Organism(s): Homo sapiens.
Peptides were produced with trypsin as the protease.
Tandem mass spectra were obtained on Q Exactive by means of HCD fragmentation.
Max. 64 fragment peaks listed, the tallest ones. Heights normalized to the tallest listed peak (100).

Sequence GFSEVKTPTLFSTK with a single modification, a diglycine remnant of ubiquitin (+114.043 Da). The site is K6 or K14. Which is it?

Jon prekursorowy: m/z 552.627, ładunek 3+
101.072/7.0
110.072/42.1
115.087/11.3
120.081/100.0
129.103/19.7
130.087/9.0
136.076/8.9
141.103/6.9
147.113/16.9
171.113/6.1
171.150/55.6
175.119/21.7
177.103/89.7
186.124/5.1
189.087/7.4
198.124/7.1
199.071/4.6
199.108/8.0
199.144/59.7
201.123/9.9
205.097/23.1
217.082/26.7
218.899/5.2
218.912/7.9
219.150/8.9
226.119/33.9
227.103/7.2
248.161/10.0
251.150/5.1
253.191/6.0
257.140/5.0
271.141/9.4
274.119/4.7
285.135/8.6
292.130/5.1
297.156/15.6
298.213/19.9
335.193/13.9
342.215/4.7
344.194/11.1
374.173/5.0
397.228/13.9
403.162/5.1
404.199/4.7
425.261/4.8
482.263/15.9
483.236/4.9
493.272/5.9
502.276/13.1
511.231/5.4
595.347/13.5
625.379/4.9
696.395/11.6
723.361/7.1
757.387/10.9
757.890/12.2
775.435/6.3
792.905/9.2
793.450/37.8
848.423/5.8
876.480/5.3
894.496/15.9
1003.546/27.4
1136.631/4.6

With the modification at K6, the peptide reads GFSEVK(gg)TPTLFSTK. What is seen for y1 at 147.113, y4 at 482.263 and y7 at 793.450 fits K6 and does not fit K14.

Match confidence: 99%
Peak annotations: 120.08 (immonium F), 129.10 (y1-H2O), 130.09 (y1-NH3), 147.11 (y1), 171.11 (int TP-CO), 177.10 (a2), 189.09 (int ST), 199.07 (int SE-H2O), 199.11 (int TP), 205.10 (b2), 217.08 (int SE), 248.16 (y2), 274.12 (b3-H2O), 292.13 (b3), 335.19 (y3), 342.22 (int VK(gg)), 344.19 (int K(gg)T), 397.23 (y7++), 403.16 (b4-H2O), 482.26 (y4), 595.35 (y5), 696.40 (y6), 775.44 (y7-H2O), 793.45 (y7), 876.48 (y8-H2O), 894.50 (y8), 1136.63 (y9)